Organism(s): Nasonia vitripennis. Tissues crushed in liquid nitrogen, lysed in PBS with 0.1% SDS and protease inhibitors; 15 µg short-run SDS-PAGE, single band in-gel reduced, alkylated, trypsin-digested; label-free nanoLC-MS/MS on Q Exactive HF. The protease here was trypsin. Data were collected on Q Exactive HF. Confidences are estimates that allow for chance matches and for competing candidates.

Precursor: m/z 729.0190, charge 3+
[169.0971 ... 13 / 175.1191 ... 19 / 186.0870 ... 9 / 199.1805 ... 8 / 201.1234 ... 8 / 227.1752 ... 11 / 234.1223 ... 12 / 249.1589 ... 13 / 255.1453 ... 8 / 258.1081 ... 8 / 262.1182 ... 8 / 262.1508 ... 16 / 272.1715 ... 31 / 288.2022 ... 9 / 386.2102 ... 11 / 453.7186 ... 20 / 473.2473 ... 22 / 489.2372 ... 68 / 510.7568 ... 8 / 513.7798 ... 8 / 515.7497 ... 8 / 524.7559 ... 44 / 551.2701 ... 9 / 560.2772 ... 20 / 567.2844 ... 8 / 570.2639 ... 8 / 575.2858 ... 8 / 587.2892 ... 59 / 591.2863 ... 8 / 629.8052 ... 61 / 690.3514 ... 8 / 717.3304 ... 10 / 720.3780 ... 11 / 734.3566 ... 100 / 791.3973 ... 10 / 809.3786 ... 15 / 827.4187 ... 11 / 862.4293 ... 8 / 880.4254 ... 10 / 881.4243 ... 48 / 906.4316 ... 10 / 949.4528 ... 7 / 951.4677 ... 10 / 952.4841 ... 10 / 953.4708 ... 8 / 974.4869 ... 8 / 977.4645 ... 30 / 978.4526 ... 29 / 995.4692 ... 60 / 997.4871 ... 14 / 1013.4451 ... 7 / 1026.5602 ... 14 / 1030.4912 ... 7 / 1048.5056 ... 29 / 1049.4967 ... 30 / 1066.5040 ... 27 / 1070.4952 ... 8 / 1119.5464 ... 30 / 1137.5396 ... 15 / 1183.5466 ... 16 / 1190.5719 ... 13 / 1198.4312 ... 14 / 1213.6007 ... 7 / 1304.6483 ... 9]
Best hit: APPSHTVTADAAANFFNSNPR
Estimated confidence: almost certain, 99%
Other candidates: none in contention
Modifications: none
Formula: C95H141N29O31
Share of listed intensity explained: 67%
Backbone bonds with an ion: 16 of 20
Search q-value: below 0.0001
Protein match: Circadian clock-controlled protein (100114918, A0A7M7G8G3)
Location: 191-211
Peaks accounted for: b2 at 169.0971; y1 at 175.1191; int. AN at 186.0870; int. TV at 201.1234; int. NF-CO at 234.1223; y2-NH3 at 255.1453; int. ADA at 258.1081; int. NF at 262.1182; y2 at 272.1715; y3 at 386.2102; y4 at 473.2473; b10++ at 489.2372; b11-H2O++ at 515.7497; b11++ at 524.7559; b12-H2O++ at 551.2701; b12++ at 560.2772; y5-NH3 at 570.2639; y5 at 587.2892; b6 at 591.2863; b7 at 690.3514; y6-NH3 at 717.3304; y6 at 734.3566; b8 at 791.3973; b9 at 862.4293; y7 at 881.4243; b10 at 977.4645; y8-NH3 at 978.4526; y8 at 995.4692; b11-H2O at 1030.4912; b11 at 1048.5056; y9 at 1066.5040; b12 at 1119.5464; y10 at 1137.5396; b13 at 1190.5719